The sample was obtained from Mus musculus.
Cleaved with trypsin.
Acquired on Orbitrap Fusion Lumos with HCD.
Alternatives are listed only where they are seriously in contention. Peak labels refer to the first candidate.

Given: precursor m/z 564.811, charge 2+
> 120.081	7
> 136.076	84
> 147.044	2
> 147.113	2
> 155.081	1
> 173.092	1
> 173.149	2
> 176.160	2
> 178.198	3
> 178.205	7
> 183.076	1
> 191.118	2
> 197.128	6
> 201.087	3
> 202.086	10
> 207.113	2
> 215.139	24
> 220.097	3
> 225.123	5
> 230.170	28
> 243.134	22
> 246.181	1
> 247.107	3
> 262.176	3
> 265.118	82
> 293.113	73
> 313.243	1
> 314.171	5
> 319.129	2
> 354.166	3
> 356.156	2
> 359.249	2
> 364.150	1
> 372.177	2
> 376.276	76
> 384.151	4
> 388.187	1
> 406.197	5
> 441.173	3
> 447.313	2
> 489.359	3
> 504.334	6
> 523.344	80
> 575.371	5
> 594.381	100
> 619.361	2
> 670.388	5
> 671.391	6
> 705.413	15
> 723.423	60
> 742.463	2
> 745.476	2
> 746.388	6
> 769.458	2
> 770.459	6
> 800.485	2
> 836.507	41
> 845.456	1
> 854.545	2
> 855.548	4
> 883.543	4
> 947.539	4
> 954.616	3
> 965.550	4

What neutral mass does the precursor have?
With 1.00728 as the proton mass, (m/z − 1.00728) × 2 = 1127.607 Da.

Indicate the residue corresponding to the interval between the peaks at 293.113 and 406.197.
The gap comes to 113.084. The residue that fits is leucine or isoleucine (L/I), residue mass 113.084.

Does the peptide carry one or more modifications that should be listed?
Yep: a TMT 6/10/11-plex tag on K7.

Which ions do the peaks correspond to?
[(120.081, "imm. F"), (136.076, "imm. Y"), (173.092, "internal-EA-CO"), (183.076, "internal-EA-H2O"), (201.087, "internal-EA"), (215.139, "internal-EL-CO"), (225.123, "internal-EL-H2O"), (230.170, "cleaved tag"), (243.134, "internal-EL"), (265.118, "a(2)+"), (293.113, "b(2)+"), (314.171, "internal-LEA"), (354.166, "internal-ELE-H2O"), (359.249, "y(1)-NH3+"), (372.177, "internal-ELE"), (376.276, "y(1)+"), (388.187, "b(3)-H2O+"), (406.197, "b(3)+"), (523.344, "y(2)+"), (594.381, "y(3)+"), (705.413, "y(4)-H2O+"), (723.423, "y(4)+"), (836.507, "y(5)+"), (947.539, "y(6)-H2O+"), (965.550, "y(6)+")]

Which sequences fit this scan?
YELEAFK(+229.16) - confident, 99%

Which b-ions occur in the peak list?
b2 and b3.

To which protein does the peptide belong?
Hsp90 co-chaperone Cdc37 (Cdc37, Q61081), residues 255 to 261.

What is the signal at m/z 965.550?
The identity of the m/z 965.550 peak is y(6)+: the last 6 residues (ELEAFK), charge 1+.

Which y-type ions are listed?
y1, y2, y3, y4, y5 and y6.